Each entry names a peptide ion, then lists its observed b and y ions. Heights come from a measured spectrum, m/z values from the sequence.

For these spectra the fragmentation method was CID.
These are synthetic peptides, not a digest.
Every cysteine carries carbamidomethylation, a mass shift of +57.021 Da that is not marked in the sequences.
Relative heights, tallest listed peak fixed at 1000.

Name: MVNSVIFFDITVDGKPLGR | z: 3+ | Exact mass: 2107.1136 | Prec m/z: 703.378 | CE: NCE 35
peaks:
231.116 ... 20 (b2) / 345.159 ... 20 (b3)
432.191 ... 30 (b4) / 531.260 ... 90 (b5)
585.828 ... 20 (y11++) / 627.394 ... 40 (y6)
644.344 ... 120 (b6) / 659.362 ... 120 (y12++)
732.896 ... 120 (y13++) / 789.438 ... 1000 (y14++)
791.412 ... 20 (b7) / 838.972 ... 160 (y15++)
882.455 ... 110 (b16++) / 938.480 ... 20 (b8)
939.510 ... 670 (y17++) / 942.537 ... 10 (y9)
989.044 ... 50 (y18++)

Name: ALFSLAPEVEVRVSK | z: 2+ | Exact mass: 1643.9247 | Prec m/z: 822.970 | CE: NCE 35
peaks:
419.229 ... 30 (b4) / 489.314 ... 30 (y4)
521.798 ... 50 (y9++) / 532.313 ... 30 (b5)
557.317 ... 40 (y10++) / 588.383 ... 60 (y5)
603.350 ... 50 (b6) / 613.859 ... 20 (y11++)
657.375 ... 70 (y12++) / 717.425 ... 60 (y6)
730.909 ... 120 (y13++) / 816.494 ... 20 (y7)
945.536 ... 20 (y8) / 1042.589 ... 1000 (y9)
1113.626 ... 330 (y10) / 1226.710 ... 40 (y11)
1312.726 ... 10 (b12) / 1313.742 ... 40 (y12)
1411.794 ... 20 (b13) / 1498.826 ... 10 (b14)

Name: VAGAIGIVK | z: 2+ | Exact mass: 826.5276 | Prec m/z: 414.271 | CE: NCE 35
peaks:
147.113 ... 10 (y1) / 171.113 ... 270 (b2)
228.134 ... 30 (b3) / 246.181 ... 30 (y2)
299.171 ... 60 (b4) / 329.218 ... 10 (y7++)
364.737 ... 20 (y8++) / 529.371 ... 130 (y5)
582.361 ... 20 (b7) / 600.408 ... 40 (y6)
657.429 ... 1000 (y7) / 681.429 ... 20 (b8)
728.466 ... 160 (y8)

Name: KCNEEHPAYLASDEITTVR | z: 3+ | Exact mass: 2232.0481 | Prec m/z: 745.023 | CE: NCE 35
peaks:
274.187 ... 20 (y2) / 295.187 ... 20 (y5++)
375.235 ... 90 (y3) / 399.664 ... 90 (b6++)
403.176 ... 50 (b3) / 417.222 ... 60 (y7++)
448.190 ... 70 (b7++) / 476.283 ... 240 (y4)
483.709 ... 450 (b8++) / 532.218 ... 90 (b4)
565.240 ... 750 (b9++) / 589.367 ... 210 (y5)
621.782 ... 1000 (b10++) / 634.330 ... 40 (y11++)
657.301 ... 780 (b11++) / 661.261 ... 80 (b5)
669.849 ... 70 (y12++) / 700.817 ... 280 (b12++)
718.409 ... 710 (y6) / 758.330 ... 100 (b13++)
786.904 ... 30 (y14++) / 798.320 ... 710 (b6)
822.852 ... 280 (b14++) / 833.436 ... 310 (y7)
851.426 ... 120 (y15++) / 879.394 ... 290 (b15++)
895.373 ... 30 (b7) / 920.468 ... 910 (y8)
929.917 ... 190 (b16++) / 966.410 ... 80 (b8)
972.969 ... 90 (y17++) / 980.441 ... 70 (b17++)
991.505 ... 920 (y9) / 1029.975 ... 150 (b18++)
1052.984 ... 720 (y18++) / 1104.589 ... 310 (y10)
1129.473 ... 40 (b9) / 1267.653 ... 230 (y11)
1313.594 ... 60 (b11) / 1338.690 ... 20 (y12)
1435.743 ... 40 (y13)

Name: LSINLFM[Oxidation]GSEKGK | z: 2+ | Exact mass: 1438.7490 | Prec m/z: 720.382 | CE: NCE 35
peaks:
314.207 ... 10 (b3) / 332.229 ... 30 (y3)
428.250 ... 30 (b4) / 461.272 ... 20 (y4)
541.334 ... 30 (b5) / 548.304 ... 30 (y5)
563.782 ... 100 (y10++) / 605.325 ... 90 (y6)
620.324 ... 160 (y11++) / 663.840 ... 100 (y12++)
688.403 ... 1000 (b6) / 752.361 ... 90 (y7)
835.438 ... 70 (b7) / 899.429 ... 210 (y8)
1012.513 ... 80 (y9) / 1108.534 ... 30 (b10)
1126.556 ... 90 (y10) / 1236.629 ... 30 (b11)
1293.651 ... 20 (b12)

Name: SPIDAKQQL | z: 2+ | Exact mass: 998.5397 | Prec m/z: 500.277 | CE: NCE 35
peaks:
185.092 ... 160 (b2) / 260.160 ... 50 (y2)
298.176 ... 250 (b3) / 351.693 ... 20 (y6++)
370.701 ... 100 (b7++) / 388.219 ... 40 (y3)
408.235 ... 290 (y7++) / 413.203 ... 370 (b4)
434.730 ... 520 (b8++) / 456.761 ... 640 (y8++)
484.240 ... 320 (b5) / 516.314 ... 210 (y4)
587.351 ... 460 (y5) / 612.335 ... 100 (b6)
702.378 ... 1000 (y6) / 740.394 ... 190 (b7)
815.462 ... 360 (y7) / 868.452 ... 130 (b8)

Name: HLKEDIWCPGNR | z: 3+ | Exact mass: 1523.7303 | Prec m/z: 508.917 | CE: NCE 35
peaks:
222.122 ... 70 (y4++) / 251.150 ... 60 (b2)
302.137 ... 80 (y5++) / 312.161 ... 40 (b5++)
346.183 ... 60 (y3) / 368.703 ... 60 (b6++)
379.245 ... 10 (b3) / 395.177 ... 90 (y6++)
443.236 ... 1000 (y4) / 451.719 ... 20 (y7++)
461.743 ... 190 (b7++) / 541.758 ... 200 (b8++)
590.284 ... 10 (b9++) / 603.267 ... 380 (y5)
623.315 ... 70 (b5) / 637.801 ... 50 (y10++)
675.817 ... 10 (b11++) / 694.343 ... 80 (y11++)
736.399 ... 120 (b6) / 789.346 ... 100 (y6)
922.478 ... 50 (b7) / 1082.509 ... 20 (b8)

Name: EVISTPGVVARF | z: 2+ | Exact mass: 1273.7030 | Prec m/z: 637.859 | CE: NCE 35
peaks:
229.118 ... 80 (b2) / 322.187 ... 50 (y2)
324.695 ... 150 (y6++) / 342.202 ... 80 (b3)
373.221 ... 40 (y7++) / 393.224 ... 130 (y3)
423.745 ... 30 (y8++) / 429.234 ... 30 (b4)
467.261 ... 30 (y9++) / 492.293 ... 340 (y4)
523.803 ... 140 (y10++) / 530.282 ... 90 (b5)
555.319 ... 150 (b11++) / 591.361 ... 30 (y5)
648.383 ... 30 (y6) / 745.436 ... 1000 (y7)
783.425 ... 50 (b8) / 846.483 ... 130 (y8)
882.493 ... 20 (b9) / 933.515 ... 250 (y9)
953.530 ... 10 (b10) / 1046.599 ... 100 (y10)

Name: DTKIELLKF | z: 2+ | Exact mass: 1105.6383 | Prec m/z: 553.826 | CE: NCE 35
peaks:
166.086 ... 50 (y1) / 217.082 ... 10 (b2)
294.181 ... 150 (y2) / 345.177 ... 20 (b3)
407.265 ... 50 (y3) / 445.789 ... 220 (y7++)
458.261 ... 80 (b4) / 471.287 ... 80 (b8++)
496.313 ... 1000 (y8++) / 520.349 ... 70 (y4)
587.304 ... 50 (b5) / 649.392 ... 110 (y5)
700.388 ... 100 (b6) / 762.476 ... 190 (y6)
813.472 ... 460 (b7) / 890.571 ... 40 (y7)
941.567 ... 100 (b8)

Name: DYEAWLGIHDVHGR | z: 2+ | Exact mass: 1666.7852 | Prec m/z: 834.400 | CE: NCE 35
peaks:
279.098 ... 40 (b2) / 369.199 ... 90 (y3)
408.140 ... 70 (b3) / 445.733 ... 20 (y8++)
468.268 ... 200 (y4) / 479.177 ... 120 (b4)
502.275 ... 40 (y9++) / 583.295 ... 200 (y5)
595.315 ... 150 (y10++) / 630.833 ... 200 (y11++)
650.304 ... 10 (b11++) / 665.257 ... 160 (b5)
695.355 ... 100 (y12++) / 720.354 ... 530 (y6)
747.344 ... 10 (b13++) / 776.886 ... 340 (y13++)
778.341 ... 150 (b6) / 890.459 ... 1000 (y8)
948.446 ... 80 (b8) / 1003.543 ... 490 (y9)
1085.505 ... 110 (b9) / 1189.623 ... 190 (y10)
1200.532 ... 160 (b10) / 1260.660 ... 60 (y11)
1299.600 ... 130 (b11) / 1389.702 ... 20 (y12)
1436.659 ... 100 (b12) / 1493.681 ... 30 (b13)

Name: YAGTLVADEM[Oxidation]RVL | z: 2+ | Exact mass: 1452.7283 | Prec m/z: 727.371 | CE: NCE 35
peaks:
235.108 ... 20 (b2) / 292.129 ... 20 (b3)
387.271 ... 60 (y3) / 393.177 ... 50 (b4)
474.745 ... 10 (y8++) / 506.261 ... 110 (b5)
531.287 ... 80 (y9++) / 534.307 ... 80 (y4)
605.329 ... 220 (b6) / 610.321 ... 50 (y11++)
612.290 ... 380 (b11++) / 645.840 ... 20 (y12++)
661.824 ... 1000 (b12++) / 663.349 ... 150 (y5)
676.366 ... 90 (b7) / 778.376 ... 340 (y6)
791.393 ... 90 (b8) / 849.413 ... 850 (y7)
920.436 ... 30 (b9) / 948.482 ... 550 (y8)
1061.566 ... 170 (y9) / 1067.471 ... 30 (b10)
1162.614 ... 20 (y10) / 1219.635 ... 60 (y11)
1223.573 ... 40 (b11)

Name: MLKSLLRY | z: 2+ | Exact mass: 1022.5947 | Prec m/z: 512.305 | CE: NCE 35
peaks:
182.081 ... 440 (y1) / 245.132 ... 100 (b2)
338.182 ... 100 (y2) / 373.227 ... 50 (b3)
390.242 ... 900 (y6++) / 421.768 ... 750 (b7++)
446.784 ... 250 (y7++) / 451.266 ... 180 (y3)
460.259 ... 140 (b4) / 564.350 ... 320 (y4)
573.343 ... 40 (b5) / 651.382 ... 1000 (y5)
686.427 ... 50 (b6) / 779.477 ... 510 (y6)
842.528 ... 490 (b7) / 892.561 ... 70 (y7)

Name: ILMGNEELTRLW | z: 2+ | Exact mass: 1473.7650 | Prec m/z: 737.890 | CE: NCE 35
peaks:
227.175 ... 80 (b2) / 318.181 ... 290 (y2)
358.216 ... 40 (b3) / 415.237 ... 40 (b4)
474.282 ... 430 (y3) / 529.280 ... 20 (b5)
530.775 ... 10 (y8++) / 559.285 ... 20 (y9++)
575.330 ... 390 (y4) / 579.303 ... 1000 (b10++)
624.806 ... 750 (y10++) / 635.845 ... 560 (b11++)
658.323 ... 60 (b6) / 681.348 ... 130 (y11++)
688.414 ... 270 (y5) / 787.365 ... 80 (b7)
817.457 ... 260 (y6) / 900.450 ... 80 (b8)
946.499 ... 110 (y7) / 1001.497 ... 110 (b9)
1060.542 ... 80 (y8) / 1117.564 ... 330 (y9)
1157.598 ... 560 (b10) / 1248.604 ... 300 (y10)
1270.682 ... 310 (b11) / 1361.688 ... 10 (y11)

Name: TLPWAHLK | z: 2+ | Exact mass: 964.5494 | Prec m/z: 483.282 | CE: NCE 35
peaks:
215.139 ... 70 (b2) / 376.216 ... 1000 (y6++)
654.372 ... 10 (y5) / 751.425 ... 360 (y6)